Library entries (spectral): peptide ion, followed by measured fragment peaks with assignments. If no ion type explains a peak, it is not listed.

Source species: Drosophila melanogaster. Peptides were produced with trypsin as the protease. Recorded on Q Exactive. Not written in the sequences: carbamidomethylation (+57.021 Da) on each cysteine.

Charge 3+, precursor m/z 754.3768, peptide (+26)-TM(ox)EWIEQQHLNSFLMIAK
	101.070=7 "Imm-Q"
	102.055=4 "Imm-E"
	104.053=13 "Imm-M"
	110.072=10 "Imm-H"
	120.081=14 "Imm-F"
	129.103=26 "y1-H2O"
	130.087=11 "y1-NH3"
	147.113=12 "y1"
	159.092=31 "Imm-W"
	200.141=7 "y2-H2O"
	201.124=12 "y2-NH3"
	218.150=35 "y2"
	247.111=100 "a2"
	257.096=37 "b2-H2O"
	257.122=5 "int(QQ)"
	275.107=38 "b2"
	288.135=7 "int(EW-CO)"
	316.129=16 "int(EW)"
	331.233=22 "y3"
	386.137=9 "b3-H2O"
	404.150=52 "b3"
	462.278=6 "y4"
	590.226=8 "b4"
	771.399=9 "y13-NH3(2+)"
	923.499=12 "y8"
	985.486=7 "y16-NH3(2+)"
	993.999=35 "y16(2+)"
	1036.569=15 "y9"
	1173.629=19 "y10"
	1283.667=12 "y11-H2O"
	1411.738=18 "y12-H2O"
	1429.776=10 "y12"
	1540.788=35 "y13-H2O"
	1558.808=34 "y13"
	1671.894=60 "y14"
	1857.974=78 "y15"
	1987.000=17 "y16"
Confidence in the match: 90%

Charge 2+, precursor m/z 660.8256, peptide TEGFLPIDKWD
	102.055=5 "Imm-E"
	120.081=22 "Imm-F"
	159.092=10 "Imm-W"
	203.103=52 "a2"
	231.097=42 "b2"
	288.119=44 "b3"
	326.171=23 "int(PID)"
	407.191=24 "a4"
	435.187=11 "b4"
	448.217=5 "y3"
	454.266=43 "int(PIDK)"
	548.272=6 "b5"
	563.245=8 "y4"
	640.341=21 "int(PIDKW)"
	773.386=100 "y6"
	886.462=20 "y7"
	1090.567=12 "y9"
Confidence in the match: 99%